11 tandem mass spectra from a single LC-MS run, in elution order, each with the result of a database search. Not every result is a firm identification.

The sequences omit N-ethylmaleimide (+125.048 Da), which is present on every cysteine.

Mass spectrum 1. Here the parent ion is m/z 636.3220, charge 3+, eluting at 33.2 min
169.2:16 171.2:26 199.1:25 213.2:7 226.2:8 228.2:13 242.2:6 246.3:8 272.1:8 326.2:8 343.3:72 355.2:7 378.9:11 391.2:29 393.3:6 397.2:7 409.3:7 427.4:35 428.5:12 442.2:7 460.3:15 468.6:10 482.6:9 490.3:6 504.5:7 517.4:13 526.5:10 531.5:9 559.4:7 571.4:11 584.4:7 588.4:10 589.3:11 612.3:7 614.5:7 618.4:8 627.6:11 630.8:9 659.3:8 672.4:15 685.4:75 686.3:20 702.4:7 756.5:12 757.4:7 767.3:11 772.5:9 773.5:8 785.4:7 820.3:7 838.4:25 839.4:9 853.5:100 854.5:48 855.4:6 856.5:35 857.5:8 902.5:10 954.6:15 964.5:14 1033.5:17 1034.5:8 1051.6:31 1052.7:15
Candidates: {"[+42.0106]-SDKSPDLAPTPAPQSTPR": "55%"}
Assigned peaks:
  272.1 y2 +PR
  588.4 y5 +QST
  685.4 y6 +P
  343.3 y6^2
  756.5 y7 +A
  378.9 y7^2
  853.5 y8 +P
  427.4 y8^2
  954.6 y9 +T
  1051.6 y10 +P
  526.5 y10^2
  618.4 y12^2 +LA
  672.4 b6
  785.4 b7 +L
  393.3 b7^2
  856.5 b8 +A
  517.4 y10-H2O^2
  838.4 b8-H2O
  460.3 y4 or b4
  686.3 y6 isotope
  854.5 y8 isotope
  857.5 b8 isotope
  1052.7 y10 isotope

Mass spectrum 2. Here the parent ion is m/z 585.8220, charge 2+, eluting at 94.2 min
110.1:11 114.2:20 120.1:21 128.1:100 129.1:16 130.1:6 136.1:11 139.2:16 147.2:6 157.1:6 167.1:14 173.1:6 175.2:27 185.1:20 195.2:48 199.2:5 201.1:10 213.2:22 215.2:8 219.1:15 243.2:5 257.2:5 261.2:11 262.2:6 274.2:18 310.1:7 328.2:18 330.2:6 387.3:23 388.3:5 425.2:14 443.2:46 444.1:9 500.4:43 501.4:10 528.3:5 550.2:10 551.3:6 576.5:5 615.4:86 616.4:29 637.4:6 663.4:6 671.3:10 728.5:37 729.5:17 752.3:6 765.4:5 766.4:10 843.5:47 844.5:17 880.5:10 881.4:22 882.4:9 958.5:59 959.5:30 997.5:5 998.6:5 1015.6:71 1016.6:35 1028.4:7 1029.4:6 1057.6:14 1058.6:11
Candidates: {"[+42.0106]-LGDDIDLIVR": "75%"}
Assigned peaks:
  175.2 y1 +R
  274.2 y2 +V
  387.3 y3 +I
  500.4 y4 +L
  615.4 y5 +D
  728.5 y6 +I
  843.5 y7 +D
  958.5 y8 +D
  1015.6 y9 +G
  213.2 b2 +[+42.0106]-LG
  328.2 b3 +D
  443.2 b4 +D
  671.3 b6 +ID
  157.1 y1-H2O
  257.2 y2-NH3
  997.5 y9-H2O
  998.6 y9-NH3
  195.2 b2-H2O
  310.1 b3-H2O
  425.2 b4-H2O
  766.4 b7-H2O
  128.1 a1
  185.1 a2
  528.3 a5
  388.3 y3 isotope
  444.1 b4 isotope
  501.4 y4 isotope
  616.4 y5 isotope
  729.5 y6 isotope
  844.5 y7 isotope
  959.5 y8 isotope
  1016.6 y9 isotope

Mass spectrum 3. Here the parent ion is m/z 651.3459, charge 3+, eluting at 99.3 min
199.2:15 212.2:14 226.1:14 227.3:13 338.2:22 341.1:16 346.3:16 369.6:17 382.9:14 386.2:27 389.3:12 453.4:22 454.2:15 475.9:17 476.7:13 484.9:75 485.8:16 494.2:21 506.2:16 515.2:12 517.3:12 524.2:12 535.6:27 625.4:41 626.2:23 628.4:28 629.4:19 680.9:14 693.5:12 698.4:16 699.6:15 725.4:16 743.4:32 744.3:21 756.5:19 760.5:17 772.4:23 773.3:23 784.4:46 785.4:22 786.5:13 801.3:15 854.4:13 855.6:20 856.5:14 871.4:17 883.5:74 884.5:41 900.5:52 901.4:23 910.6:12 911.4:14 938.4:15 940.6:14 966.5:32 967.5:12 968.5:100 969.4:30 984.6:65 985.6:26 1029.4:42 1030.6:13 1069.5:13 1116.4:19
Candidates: {"[+42.0106]-FLREPVVTPQDLEGPGR": "80%"}
Assigned peaks:
  386.2 y4
  515.2 y5 +E
  628.4 y6 +L
  743.4 y7 +D
  871.4 y8 +Q
  968.5 y9 +P
  484.9 y9^2
  1069.5 y10 +T
  535.6 y10^2
  784.4 b6
  883.5 b7 +V
  984.6 b8 +T
  725.4 y7-H2O
  854.4 y8-NH3
  625.4 y12-H2O^2
  966.5 b8-H2O
  855.6 a7
  785.4 b6 isotope
  884.5 b7 isotope
  967.5 b8-H2O isotope
  969.4 y9 isotope
  985.6 b8 isotope

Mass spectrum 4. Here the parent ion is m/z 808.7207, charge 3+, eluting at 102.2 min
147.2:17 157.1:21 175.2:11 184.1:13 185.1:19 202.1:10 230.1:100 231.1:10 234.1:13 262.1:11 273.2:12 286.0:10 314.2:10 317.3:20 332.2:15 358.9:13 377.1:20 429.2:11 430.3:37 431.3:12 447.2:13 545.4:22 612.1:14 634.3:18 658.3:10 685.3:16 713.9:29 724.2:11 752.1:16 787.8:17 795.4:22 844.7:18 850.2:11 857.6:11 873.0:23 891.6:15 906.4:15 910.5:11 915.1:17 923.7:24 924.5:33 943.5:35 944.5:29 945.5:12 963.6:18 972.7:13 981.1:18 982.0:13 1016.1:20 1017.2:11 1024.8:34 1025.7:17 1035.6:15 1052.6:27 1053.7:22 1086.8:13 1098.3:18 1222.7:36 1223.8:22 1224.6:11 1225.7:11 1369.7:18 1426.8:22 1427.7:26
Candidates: {"NN[+0.9840]FSDTGNFGFGIQEHIDLGIK": "60%", "N[+0.9840]NFSDTGNFGFGIQEHIDLGIK": "40%"}
Same sequence; the site is what is uncertain.
Assigned peaks, assuming the first:
  147.2 y1 +K
  317.3 y3 +GI
  430.3 y4 +L
  545.4 y5 +D
  273.2 y5^2
  658.3 y6 +I
  795.4 y7 +H
  924.5 y8 +E
  1052.6 y9 +Q
  1222.7 y11 +GI
  612.1 y11^2
  1369.7 y12 +F
  685.3 y12^2
  1426.8 y13 +G
  713.9 y13^2
  787.8 y14^2 +F
  844.7 y15^2 +N
  873.0 y16^2 +G
  923.7 y17^2 +T
  981.1 y18^2 +D
  1024.8 y19^2 +S
  1098.3 y20^2 +F
  230.1 b2 +NN[+0.9840]
  377.1 b3 +F
  1035.6 y9-NH3
  447.2 b4-NH3
  202.1 a2
  431.3 y4 isotope
  1053.7 y9 isotope
  1223.8 y11 isotope

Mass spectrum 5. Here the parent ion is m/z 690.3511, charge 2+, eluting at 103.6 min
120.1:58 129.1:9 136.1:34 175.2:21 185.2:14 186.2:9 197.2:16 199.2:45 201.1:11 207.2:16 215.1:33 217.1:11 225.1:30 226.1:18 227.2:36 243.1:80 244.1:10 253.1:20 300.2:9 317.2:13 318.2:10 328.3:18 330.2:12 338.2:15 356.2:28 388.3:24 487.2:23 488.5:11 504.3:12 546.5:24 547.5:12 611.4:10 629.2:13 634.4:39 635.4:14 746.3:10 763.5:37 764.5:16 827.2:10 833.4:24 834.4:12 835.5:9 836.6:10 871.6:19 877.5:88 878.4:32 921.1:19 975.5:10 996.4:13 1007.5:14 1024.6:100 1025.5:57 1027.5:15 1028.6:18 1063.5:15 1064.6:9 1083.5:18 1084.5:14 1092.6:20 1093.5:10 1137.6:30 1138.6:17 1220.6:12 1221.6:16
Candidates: {"[+42.0106]-EALFNEFVAAAR": "50%"}
Assigned peaks:
  175.2 y1 +R
  317.2 y3 +AA
  388.3 y4 +A
  487.2 y5 +V
  634.4 y6 +F
  763.5 y7 +E
  877.5 y8 +N
  1024.6 y9 +F
  1137.6 y10 +L
  243.1 b2 +[+42.0106]-EA
  356.2 b3 +L
  746.3 b6 +FNE
  1063.5 b9 +FVA
  300.2 y3-NH3
  1007.5 y9-NH3
  225.1 b2-H2O
  338.2 b3-H2O
  975.5 b8-NH3
  215.1 a2
  328.3 a3
  120.1 immonium F
  635.4 y6 isotope
  764.5 y7 isotope
  878.4 y8 isotope
  1025.5 y9 isotope
  1064.6 b9 isotope
  1138.6 y10 isotope

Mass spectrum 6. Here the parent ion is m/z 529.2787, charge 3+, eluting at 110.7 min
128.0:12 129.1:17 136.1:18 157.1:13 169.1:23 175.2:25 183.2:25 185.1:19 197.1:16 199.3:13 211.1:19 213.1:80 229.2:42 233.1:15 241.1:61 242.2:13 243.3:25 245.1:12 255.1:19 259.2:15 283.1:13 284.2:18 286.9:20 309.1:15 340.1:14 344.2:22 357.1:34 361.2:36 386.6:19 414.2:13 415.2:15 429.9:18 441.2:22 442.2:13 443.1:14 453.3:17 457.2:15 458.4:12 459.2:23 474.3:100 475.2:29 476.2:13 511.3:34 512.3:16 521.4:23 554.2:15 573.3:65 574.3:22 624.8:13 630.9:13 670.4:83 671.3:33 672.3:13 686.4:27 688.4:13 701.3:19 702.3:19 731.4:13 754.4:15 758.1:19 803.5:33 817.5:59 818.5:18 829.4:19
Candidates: {"[+42.0106]-EWTLEAGALVLADR": "75%"}
Assigned peaks:
  175.2 y1 +R
  361.2 y3 +AD
  474.3 y4 +L
  573.3 y5 +V
  686.4 y6 +L
  459.2 b3 +[+42.0106]-EWT
  701.3 b5 +LE
  829.4 b7 +AG
  415.2 b7^2
  157.1 y1-H2O
  754.4 b6-H2O
  475.2 y4 isotope
  574.3 y5 isotope

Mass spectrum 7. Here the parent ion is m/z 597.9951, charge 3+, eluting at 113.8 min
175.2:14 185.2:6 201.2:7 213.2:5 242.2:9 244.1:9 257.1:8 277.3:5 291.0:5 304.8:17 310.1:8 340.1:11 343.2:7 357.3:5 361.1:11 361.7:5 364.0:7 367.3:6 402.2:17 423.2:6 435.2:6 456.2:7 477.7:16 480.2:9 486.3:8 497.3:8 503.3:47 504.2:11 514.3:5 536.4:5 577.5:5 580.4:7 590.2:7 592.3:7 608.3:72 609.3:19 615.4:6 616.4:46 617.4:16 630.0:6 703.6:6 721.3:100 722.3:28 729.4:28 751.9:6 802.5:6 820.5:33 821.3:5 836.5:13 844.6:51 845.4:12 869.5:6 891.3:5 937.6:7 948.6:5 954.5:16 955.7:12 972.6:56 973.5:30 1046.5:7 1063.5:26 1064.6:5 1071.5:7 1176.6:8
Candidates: {"[+42.0106]-HTAAGQLVQDLLTQVR": "70%"}
Assigned peaks:
  175.2 y1 +R
  402.2 y3 +QV
  503.3 y4 +T
  616.4 y5 +L
  729.4 y6 +L
  844.6 y7 +D
  972.6 y8 +Q
  1071.5 y9 +V
  536.4 y9^2
  423.2 b4
  480.2 b5 +G
  608.3 b6 +Q
  304.8 b6^2
  361.1 b7^2 +L
  820.5 b8 +V
  948.6 b9 +Q
  1063.5 b10 +D
  1176.6 b11 +L
  954.5 y8-H2O
  477.7 y8-H2O^2
  590.2 b6-H2O
  802.5 b8-H2O
  1046.5 b10-NH3
  721.3 b7 or y13^2
  504.2 y4 isotope
  609.3 b6 isotope
  617.4 y5 isotope
  821.3 b8 isotope
  955.7 y8-H2O isotope
  973.5 y8 isotope
  1064.6 b10 isotope

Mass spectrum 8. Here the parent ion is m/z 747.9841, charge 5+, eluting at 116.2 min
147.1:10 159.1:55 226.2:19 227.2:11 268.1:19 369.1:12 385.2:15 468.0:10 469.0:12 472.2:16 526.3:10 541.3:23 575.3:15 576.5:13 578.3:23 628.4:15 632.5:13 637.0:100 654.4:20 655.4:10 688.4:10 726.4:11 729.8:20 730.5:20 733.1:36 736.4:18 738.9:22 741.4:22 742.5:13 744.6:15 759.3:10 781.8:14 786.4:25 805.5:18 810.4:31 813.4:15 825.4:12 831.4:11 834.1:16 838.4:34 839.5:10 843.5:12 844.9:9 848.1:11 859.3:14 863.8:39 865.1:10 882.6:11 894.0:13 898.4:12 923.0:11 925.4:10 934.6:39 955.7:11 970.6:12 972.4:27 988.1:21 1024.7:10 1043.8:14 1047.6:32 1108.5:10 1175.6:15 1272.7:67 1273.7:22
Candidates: none found

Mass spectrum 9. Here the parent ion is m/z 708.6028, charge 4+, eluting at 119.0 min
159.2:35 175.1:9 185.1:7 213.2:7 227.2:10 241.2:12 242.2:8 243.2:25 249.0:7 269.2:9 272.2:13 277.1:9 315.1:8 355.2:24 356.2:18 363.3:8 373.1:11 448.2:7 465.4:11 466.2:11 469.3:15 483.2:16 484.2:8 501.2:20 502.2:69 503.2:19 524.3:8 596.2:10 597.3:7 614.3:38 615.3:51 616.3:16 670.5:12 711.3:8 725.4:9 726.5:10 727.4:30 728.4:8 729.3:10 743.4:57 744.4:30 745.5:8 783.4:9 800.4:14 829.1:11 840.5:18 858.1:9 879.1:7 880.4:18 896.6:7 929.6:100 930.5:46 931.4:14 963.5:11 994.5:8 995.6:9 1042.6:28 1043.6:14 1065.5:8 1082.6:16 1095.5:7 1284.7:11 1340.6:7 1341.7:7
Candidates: {"ALQEASEAYLVGLFEDTNLCAIHAK": "99%"}
Assigned peaks:
  355.2 y3 +HAK
  880.4 y7
  994.5 y8 +N
  1095.5 y9 +T
  670.5 y11^2 +ED
  743.4 y12^2 +F
  829.1 y14^2 +GL
  840.5 y22^3
  185.1 b2 +AL
  729.3 b7
  963.5 b9 +AY
  711.3 b7-H2O
  783.4 b8-NH3
  800.4 b8 or y13^2

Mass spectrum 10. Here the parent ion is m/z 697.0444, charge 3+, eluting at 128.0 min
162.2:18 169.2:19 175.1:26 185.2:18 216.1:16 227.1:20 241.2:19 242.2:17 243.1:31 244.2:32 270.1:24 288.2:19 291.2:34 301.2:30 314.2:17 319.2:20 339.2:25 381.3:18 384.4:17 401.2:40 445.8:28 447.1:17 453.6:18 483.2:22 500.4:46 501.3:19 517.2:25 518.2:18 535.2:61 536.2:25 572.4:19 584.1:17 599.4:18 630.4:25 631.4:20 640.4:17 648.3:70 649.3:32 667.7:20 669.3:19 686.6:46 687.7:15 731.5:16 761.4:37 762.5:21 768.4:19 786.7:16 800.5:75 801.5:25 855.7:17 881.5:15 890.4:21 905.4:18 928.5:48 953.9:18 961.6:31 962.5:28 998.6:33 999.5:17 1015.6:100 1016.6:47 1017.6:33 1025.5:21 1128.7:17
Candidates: {"[+42.0106]-FESEILEAISQNSVVIIR": "65%"}
Assigned peaks:
  175.1 y1 +R
  288.2 y2 +I
  401.2 y3 +I
  500.4 y4 +V
  599.4 y5 +V
  686.6 y6 +S
  800.5 y7 +N
  928.5 y8 +Q
  1015.6 y9 +S
  1128.7 y10 +I
  319.2 b2 +[+42.0106]-FE
  535.2 b4 +SE
  648.3 b5 +I
  761.4 b6 +L
  890.4 b7 +E
  517.2 b4-H2O
  630.4 b5-H2O
  572.4 b10-H2O^2
  162.2 a1
  291.2 a2
  501.3 y4 isotope
  536.2 b4 isotope
  649.3 b5 isotope
  687.7 y6 isotope
  762.5 b6 isotope
  801.5 y7 isotope
  1016.6 y9 isotope

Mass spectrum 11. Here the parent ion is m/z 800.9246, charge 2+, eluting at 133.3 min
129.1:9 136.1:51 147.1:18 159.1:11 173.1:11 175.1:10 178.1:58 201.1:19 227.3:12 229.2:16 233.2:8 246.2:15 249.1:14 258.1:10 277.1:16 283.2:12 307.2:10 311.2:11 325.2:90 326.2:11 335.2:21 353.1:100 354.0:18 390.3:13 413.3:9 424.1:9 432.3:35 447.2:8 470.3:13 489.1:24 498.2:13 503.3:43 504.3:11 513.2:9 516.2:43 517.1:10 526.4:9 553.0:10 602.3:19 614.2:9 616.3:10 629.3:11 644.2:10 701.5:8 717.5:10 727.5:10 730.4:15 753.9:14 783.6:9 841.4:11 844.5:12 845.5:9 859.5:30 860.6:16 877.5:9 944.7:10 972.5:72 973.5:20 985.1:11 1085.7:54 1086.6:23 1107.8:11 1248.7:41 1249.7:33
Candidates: {"[+42.0106]-YFYLLENLAWVK": "55%", "[+42.0106]-YFYLLENIAWVK": "20%"}
The I/L forms fit the peaks equally well.
Assigned peaks, assuming the first:
  147.1 y1 +K
  246.2 y2 +V
  432.3 y3 +W
  503.3 y4 +A
  730.4 y6 +NL
  859.5 y7 +E
  972.5 y8 +L
  1085.7 y9 +L
  1248.7 y10 +Y
  353.1 b2 +[+42.0106]-YF
  516.2 b3 +Y
  629.3 b4 +L
  129.1 y1-H2O
  229.2 y2-NH3
  335.2 b2-H2O
  498.2 b3-H2O
  178.1 a1
  325.2 a2
  136.1 immonium Y
  159.1 immonium W
  354.0 b2 isotope
  504.3 y4 isotope
  517.1 b3 isotope
  860.6 y7 isotope
  973.5 y8 isotope
  1086.6 y9 isotope
  1249.7 y10 isotope

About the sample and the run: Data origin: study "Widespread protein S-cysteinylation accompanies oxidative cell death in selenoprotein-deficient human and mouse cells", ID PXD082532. The study's record names Homo sapiens and Mus musculus. Sample details: extract: in-gel tryptic digest. The peptides result from digestion with trypsin. Data were collected with HCD fragmentation on Orbitrap Fusion Lumos. Expect fragment mass errors of up to 0.5 m/z.